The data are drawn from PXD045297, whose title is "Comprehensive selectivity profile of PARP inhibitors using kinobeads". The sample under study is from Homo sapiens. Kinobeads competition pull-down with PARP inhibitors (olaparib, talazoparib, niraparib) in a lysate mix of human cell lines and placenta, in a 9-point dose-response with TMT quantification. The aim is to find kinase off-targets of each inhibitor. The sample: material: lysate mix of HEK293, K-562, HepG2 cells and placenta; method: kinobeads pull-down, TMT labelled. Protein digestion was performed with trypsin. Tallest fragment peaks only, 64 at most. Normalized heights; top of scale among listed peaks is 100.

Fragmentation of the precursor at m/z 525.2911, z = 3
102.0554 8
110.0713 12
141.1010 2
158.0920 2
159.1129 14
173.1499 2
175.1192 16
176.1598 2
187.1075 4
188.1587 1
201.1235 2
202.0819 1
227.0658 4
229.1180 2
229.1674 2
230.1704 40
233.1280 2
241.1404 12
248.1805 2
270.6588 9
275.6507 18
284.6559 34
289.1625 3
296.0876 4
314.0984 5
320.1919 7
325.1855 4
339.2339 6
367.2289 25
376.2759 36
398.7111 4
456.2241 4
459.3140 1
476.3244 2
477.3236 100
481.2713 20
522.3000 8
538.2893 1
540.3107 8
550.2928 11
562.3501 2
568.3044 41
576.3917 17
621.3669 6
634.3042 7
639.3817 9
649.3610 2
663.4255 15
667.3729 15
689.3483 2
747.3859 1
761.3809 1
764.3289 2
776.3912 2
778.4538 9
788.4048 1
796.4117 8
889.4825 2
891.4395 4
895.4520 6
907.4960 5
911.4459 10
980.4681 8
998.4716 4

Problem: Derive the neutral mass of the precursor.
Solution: 1572.851 Da. Working: subtract the proton mass 1.00728 from the m/z, then multiply by 3.

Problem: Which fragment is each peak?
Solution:
m/z 376.2759: y1
m/z 477.3236: y2
m/z 576.3917: y3
m/z 663.4255: y4
m/z 778.4538: y5
m/z 907.4960: y6
m/z 367.2289: b1
m/z 481.2713: b2
m/z 241.1404: b2++
m/z 568.3044: b3
m/z 284.6559: b3++
m/z 667.3729: b4
m/z 796.4117: b5
m/z 398.7111: b5++
m/z 911.4459: b6
m/z 456.2241: b6++
m/z 998.4716: b7
m/z 459.3140: y2-H2O
m/z 889.4825: y6-H2O
m/z 538.2893: y8-H2O++
m/z 550.2928: b3-H2O
m/z 275.6507: b3-H2O++
m/z 649.3610: b4-H2O
m/z 325.1855: b4-H2O++
m/z 980.4681: b7-H2O
m/z 339.2339: a1
m/z 540.3107: a3
m/z 639.3817: a4
m/z 159.1129: internal SV-CO
m/z 187.1075: internal SV
m/z 201.1235: internal VT
m/z 202.0819: internal NS
m/z 229.1180: internal VE
m/z 102.0554: immonium E
m/z 110.0713: immonium H
m/z 230.1704: cleaved tag

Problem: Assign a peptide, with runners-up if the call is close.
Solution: [+229.1629]-HNSVEDSVTK[+229.1629] - secure, 99%